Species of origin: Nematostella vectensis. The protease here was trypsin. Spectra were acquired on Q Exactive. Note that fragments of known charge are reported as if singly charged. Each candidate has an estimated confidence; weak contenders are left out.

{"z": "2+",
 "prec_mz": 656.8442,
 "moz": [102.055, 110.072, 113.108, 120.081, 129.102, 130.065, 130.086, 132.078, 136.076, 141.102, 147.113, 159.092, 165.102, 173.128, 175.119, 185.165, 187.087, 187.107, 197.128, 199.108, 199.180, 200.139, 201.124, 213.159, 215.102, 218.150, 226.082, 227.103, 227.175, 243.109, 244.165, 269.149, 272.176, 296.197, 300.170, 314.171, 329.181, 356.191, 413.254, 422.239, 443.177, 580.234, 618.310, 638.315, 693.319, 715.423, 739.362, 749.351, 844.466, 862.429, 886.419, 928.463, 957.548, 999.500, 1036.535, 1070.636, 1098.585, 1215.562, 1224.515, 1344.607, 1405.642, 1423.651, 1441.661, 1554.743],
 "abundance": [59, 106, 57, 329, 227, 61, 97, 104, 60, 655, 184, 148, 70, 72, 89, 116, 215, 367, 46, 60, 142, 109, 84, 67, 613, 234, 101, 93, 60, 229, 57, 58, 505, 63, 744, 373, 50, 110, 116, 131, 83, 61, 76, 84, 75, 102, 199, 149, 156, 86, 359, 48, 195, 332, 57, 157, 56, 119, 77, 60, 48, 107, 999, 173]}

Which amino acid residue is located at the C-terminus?
K (lysine).

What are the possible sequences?
DVVLFTTDGFAK (near certain, 99%)

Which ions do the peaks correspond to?
120.081	Imm-F
129.102	y1-H2O
130.086	y1-NH3
147.113	y1
187.107	a2
200.139	y2-H2O
201.124	y2-NH3
215.102	b2
218.150	y2
314.171	b3
422.239	y4
638.315	y6
739.362	y7
1098.585	y10

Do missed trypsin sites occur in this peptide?
None present.

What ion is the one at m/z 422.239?
Peak m/z 422.239 -> y4: the last 4 residues (GFAK), charge 1+.